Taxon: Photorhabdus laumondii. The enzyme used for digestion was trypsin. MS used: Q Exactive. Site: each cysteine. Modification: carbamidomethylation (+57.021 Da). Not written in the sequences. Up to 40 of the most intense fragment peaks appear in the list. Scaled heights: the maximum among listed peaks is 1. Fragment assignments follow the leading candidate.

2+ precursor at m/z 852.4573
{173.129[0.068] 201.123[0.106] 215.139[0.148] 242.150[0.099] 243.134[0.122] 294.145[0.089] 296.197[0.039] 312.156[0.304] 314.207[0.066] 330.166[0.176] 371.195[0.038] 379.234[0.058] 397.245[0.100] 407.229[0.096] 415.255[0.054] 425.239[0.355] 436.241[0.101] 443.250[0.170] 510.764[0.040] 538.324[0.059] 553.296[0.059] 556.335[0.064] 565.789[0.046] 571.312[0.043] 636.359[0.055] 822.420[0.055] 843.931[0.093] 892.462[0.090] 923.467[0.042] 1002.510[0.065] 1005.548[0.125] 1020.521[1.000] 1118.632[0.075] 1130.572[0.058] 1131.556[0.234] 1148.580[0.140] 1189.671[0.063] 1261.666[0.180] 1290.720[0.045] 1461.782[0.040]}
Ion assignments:
* 173.129 = internal-IS-CO
* 201.123 = internal-IS
* 215.139 = a2
* 242.150 = internal-LQ
* 243.134 = b2
* 296.197 = internal-ISI-H2O
* 312.156 = b3-H2O
* 314.207 = internal-ISI
* 330.166 = b3
* 415.255 = a4
* 425.239 = b4-H2O
* 436.241 = y4
* 443.250 = b4
* 510.764 = y10++
* 538.324 = b5-H2O
* 556.335 = b5
* 565.789 = y11-H2O++
* 636.359 = y6
* 822.420 = y8
* 923.467 = y9
* 1002.510 = y10-H2O
* 1020.521 = y10
* 1130.572 = y11-H2O
* 1131.556 = y11-NH3
* 1148.580 = y11
* 1261.666 = y12
* 1461.782 = y14
Possible peptides:
#1 EISILQPTGETVSTTK | 99%
Share of listed intensity explained: 80%
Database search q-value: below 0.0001
From protein: Uncharacterized protein (GPY51_24340, A0A6L9JR25)
Neutral mass: 1702.900 Da
Residues whose order the peaks leave open: E1-I2, G9-E10, T11-V12, S13-K16
Further peaks fit a co-eluting peptide: QASQTAILNANYIAAR [z=2] - y8 892.462, y9 1005.548, y10 1118.632, y11 1189.671, y12 1290.720